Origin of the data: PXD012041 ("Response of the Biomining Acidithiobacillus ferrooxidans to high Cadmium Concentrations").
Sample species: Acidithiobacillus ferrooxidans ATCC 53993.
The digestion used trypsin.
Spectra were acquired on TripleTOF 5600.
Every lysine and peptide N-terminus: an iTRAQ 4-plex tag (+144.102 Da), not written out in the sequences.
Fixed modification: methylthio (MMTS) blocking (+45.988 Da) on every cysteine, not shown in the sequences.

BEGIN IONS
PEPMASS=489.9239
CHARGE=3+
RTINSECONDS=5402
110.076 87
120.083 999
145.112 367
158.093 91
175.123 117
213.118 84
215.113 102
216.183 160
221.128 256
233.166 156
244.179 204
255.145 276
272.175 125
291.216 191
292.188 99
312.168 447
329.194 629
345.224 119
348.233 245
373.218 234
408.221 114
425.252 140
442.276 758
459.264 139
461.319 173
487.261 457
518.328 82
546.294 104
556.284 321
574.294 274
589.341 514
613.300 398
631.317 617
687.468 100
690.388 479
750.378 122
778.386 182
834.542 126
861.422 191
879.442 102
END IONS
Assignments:
272.18,y2 +PR
329.19,y3 +G
442.28,y4 +I
589.34,y5 +F
690.39,y6 +T
244.18,b1 +V
373.22,b2 +E
487.26,b3 +N
574.29,b4 +S
631.32,b5 +G
778.39,b6 +F
879.44,b7 +T
158.09,y1-NH3
255.15,y2-NH3
312.17,y3-NH3
425.25,y4-NH3
556.28,b4-H2O
613.30,b5-H2O
861.42,b7-H2O
216.18,a1
345.22,a2
459.26,a3
120.08,imm. F
Proposed peptide: VENSGFTFIGPR
How sure: 0.99
Close rivals: n/a
Formula: C64[13C]3H102N17[15N]O19
Mass error: -9.6 ppm
Explained intensity: 76%
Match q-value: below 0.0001
Precursor neutral mass: 1466.750 Da
Residues the ladder does not order: P11-R12